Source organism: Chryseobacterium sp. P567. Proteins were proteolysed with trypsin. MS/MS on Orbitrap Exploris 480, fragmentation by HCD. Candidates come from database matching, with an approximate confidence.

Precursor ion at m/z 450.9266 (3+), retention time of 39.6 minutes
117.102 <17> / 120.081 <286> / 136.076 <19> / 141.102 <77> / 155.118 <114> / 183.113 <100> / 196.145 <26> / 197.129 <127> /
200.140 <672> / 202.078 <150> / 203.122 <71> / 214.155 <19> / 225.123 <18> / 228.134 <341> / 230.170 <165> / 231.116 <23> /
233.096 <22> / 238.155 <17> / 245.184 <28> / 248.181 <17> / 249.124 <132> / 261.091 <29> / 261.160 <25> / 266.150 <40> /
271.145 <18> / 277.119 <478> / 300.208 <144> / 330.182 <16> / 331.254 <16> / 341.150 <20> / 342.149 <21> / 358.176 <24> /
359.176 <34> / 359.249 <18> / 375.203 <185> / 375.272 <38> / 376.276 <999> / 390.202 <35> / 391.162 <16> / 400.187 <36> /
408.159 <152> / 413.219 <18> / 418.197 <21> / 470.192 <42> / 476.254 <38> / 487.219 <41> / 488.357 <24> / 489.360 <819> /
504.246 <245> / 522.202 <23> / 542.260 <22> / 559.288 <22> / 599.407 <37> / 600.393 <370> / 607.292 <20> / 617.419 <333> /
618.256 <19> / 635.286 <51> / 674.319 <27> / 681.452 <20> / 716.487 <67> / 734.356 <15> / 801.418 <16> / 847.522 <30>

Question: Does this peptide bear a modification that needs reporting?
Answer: Yes, modified as follows: a TMT 6/10/11-plex tag on K9.

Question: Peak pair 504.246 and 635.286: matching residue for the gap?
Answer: The match is methionine (M): gap 131.040, residue mass 131.040.

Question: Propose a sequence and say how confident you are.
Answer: NIFEMVQLK(+229.16)
ID confidence: 0.99

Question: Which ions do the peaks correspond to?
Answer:
* 376.28 = y1
* 489.36 = y2
* 200.14 = a2
* 277.12 = FE internal
* 600.39 = y3-17
* 228.13 = b2
* 617.42 = y3
* 120.08 = Imm-F
* 504.25 = b4
* 375.20 = b3
* 230.17 = intact tag
* 408.16 = FEM internal
* 249.12 = FE-28 internal
* 203.12 = MV-28 internal
* 716.49 = y4
* 635.29 = b5
* 487.22 = b4-17
* 476.25 = a4
* 599.41 = y3-18
* 390.20 = IFE internal
* 359.18 = MVQ internal
* 847.52 = y5
* 261.09 = EM internal
* 245.18 = y2^2
* 261.16 = IF internal
* 358.18 = b3-17
* 231.12 = MV internal
* 233.10 = EM-28 internal
* 607.29 = a5
* 618.26 = b5-17
* 359.25 = y1-17
* 734.36 = b6

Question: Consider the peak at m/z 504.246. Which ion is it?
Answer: m/z: 504.246 | Ion: b4 | Description: the first 4 residues (NIFE), charge 1+

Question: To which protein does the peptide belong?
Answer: Acetyl-coenzyme A carboxylase carboxyl transferase subunit alpha (accA, A0A411DHZ3, Chryseobacterium indologenes), residues 181 to 189.

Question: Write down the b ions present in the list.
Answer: b2, b3, b4, b5 and b6.

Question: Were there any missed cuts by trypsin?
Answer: Zero missed sites.